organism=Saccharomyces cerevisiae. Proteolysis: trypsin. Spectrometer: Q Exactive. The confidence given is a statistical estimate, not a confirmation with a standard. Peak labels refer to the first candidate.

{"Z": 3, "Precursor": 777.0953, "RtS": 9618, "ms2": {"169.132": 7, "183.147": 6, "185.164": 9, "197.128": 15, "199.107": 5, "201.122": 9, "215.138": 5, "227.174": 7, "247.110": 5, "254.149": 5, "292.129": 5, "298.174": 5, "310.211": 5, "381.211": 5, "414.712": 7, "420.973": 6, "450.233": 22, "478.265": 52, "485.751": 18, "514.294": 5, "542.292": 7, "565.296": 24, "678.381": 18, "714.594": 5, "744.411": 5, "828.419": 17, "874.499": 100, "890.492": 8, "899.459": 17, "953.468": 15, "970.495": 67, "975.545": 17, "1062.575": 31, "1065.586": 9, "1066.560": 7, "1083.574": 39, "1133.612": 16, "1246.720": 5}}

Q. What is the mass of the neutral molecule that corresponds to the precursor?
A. Take the m/z, subtract 1.00728, multiply what remains by 3, and you get 2328.264 Da.

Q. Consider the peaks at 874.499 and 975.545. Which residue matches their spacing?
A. Observed 101.046, residue mass 101.048, matched to threonine (T).

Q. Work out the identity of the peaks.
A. 381.211 is y3 +SFK, 478.265 is y4 +P, 565.296 is y5 +S, 678.381 is y6 +L, 874.499 is y8 +PV, 975.545 is y9 +T, 1062.575 is y10 +S, 1133.612 is y11 +A, 199.107 is b2 +TP, 828.419 is b8, 899.459 is b9 +A, 970.495 is b10 +A, 1083.574 is b11 +L, 953.468 is b10-17, 1066.560 is b11-17, 169.132 is PV-28 internal, 197.128 is PV internal, 201.122 is LS internal, 227.174 is LL internal, 298.174 is TPV internal, 310.211 is PVL internal, 542.292 is PYPAL internal

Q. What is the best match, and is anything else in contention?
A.
  TPYPALANAALLASTPVLSPSFK: 0.98

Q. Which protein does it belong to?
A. Altered inheritance of mitochondria protein 19, mitochondrial (AIM19, P40502), residues 27 to 49.

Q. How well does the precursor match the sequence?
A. That is an error of -3.8 ppm, since the calculated m/z is 777.0983.

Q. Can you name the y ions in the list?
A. y3, y4, y5, y6, y8, y9, y10 and y11.

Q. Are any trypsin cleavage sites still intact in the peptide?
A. None.